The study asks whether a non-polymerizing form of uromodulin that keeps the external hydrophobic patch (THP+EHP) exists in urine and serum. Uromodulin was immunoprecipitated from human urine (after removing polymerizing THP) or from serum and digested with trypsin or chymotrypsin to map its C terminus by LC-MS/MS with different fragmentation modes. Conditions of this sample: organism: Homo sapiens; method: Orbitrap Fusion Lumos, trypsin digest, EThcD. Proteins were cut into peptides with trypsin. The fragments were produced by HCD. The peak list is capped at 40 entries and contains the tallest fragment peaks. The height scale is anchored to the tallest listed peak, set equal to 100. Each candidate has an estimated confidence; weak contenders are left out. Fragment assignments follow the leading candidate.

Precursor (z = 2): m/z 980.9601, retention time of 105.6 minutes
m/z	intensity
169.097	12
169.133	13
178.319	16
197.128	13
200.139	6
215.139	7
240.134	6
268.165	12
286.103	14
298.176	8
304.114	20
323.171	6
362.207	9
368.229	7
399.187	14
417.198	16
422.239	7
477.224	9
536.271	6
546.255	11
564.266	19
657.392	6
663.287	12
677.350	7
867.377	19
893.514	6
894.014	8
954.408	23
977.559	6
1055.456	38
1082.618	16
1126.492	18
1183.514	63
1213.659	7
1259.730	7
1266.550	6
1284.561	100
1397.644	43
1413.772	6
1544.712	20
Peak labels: y4 = 477.224; y6 +GE = 663.287; y8 +GF = 867.377; y9 +S = 954.408; y10 +T = 1055.456; y11 +A = 1126.492; y12 +G = 1183.514; y13 +T = 1284.561; y14 +I = 1397.644; y15 +F = 1544.712; b3 +SDT = 304.114; b4 +L = 417.198; b5 +F = 564.266; b6 +I = 677.350; y13-H2O = 1266.550; b3-H2O = 286.103; b4-H2O = 399.187; b5-H2O = 546.255; a5 = 536.271; TL-H2O internal = 197.128; TL internal = 215.139; TLF internal = 362.207
Peptide: SDTLFITGATSGFGEAC(+57.02)AR
Estimated confidence: high
Elemental formula: C83H129N23O30S | Calculated mass: 1959.8996 Da | Intensity explained: 76% | Bonds covered: 11 of 18 | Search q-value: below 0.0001 | Order not fixed by the main ion series: S1-T3, G12-F13, G14-E15, A16-R19